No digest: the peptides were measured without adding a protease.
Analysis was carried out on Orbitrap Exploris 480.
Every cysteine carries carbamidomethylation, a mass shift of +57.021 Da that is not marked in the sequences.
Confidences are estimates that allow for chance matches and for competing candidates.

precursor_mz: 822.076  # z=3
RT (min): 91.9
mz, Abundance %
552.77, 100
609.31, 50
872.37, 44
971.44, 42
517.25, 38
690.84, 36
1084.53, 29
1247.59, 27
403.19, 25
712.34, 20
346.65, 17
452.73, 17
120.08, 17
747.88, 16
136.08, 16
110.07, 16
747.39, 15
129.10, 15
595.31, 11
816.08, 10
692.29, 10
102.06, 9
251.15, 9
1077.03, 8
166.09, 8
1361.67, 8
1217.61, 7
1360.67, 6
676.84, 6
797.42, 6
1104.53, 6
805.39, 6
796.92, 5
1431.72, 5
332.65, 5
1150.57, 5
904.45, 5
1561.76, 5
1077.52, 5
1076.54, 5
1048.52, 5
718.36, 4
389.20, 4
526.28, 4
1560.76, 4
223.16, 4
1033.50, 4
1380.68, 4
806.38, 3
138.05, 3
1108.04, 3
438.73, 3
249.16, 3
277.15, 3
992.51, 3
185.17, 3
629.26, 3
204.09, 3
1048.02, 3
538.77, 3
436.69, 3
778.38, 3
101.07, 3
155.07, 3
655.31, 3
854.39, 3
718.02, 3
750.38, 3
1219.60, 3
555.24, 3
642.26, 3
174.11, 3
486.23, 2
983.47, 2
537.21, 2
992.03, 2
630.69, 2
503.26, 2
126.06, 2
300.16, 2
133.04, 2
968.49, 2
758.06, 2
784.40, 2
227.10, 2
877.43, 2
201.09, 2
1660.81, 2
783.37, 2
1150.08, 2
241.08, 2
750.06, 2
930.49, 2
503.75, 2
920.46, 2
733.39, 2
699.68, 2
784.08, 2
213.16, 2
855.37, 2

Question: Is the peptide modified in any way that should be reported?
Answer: None to report.

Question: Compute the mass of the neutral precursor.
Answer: 2463.206 Da, from (m/z − 1.00728) × 3.

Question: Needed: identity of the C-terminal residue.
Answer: F, that is, phenylalanine.

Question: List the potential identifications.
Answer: HLCGSHLVEALYLVCGERGFF
ID confidence: fairly confident

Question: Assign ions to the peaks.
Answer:
ion	m/z
imm E	102.06
imm H	110.07
imm F	120.08
imm C(cam)	133.04
imm Y	136.08
y1	166.09
internal LV-CO	185.17
internal EA	201.09
internal LV	213.16
a2	223.16
internal LY-CO	249.16
b2	251.15
internal LY	277.15
internal VEA	300.16
b6++	346.65
b7++	403.19
y7++	436.69
b8++	452.73
y8++	486.23
b9++	517.25
y4	526.28
b10++	552.77
b5	555.24
b11++	609.31
y5	655.31
b12++	690.84
b6	692.29
y6	712.34
b13++	747.39
b13++ isotope	747.88
b14++	796.92
b14++ isotope	797.42
y7	872.37
b8	904.45
y8	971.44
b9	1033.50
b18++	1048.02
b18++ isotope	1048.52
b19++	1076.54
b19++ isotope	1077.03
y9	1084.53
b10	1104.53
b11	1217.61
y10	1247.59
y11	1360.67
y11 isotope	1361.67
b12	1380.68
y12	1431.72
y13	1560.76
y13 isotope	1561.76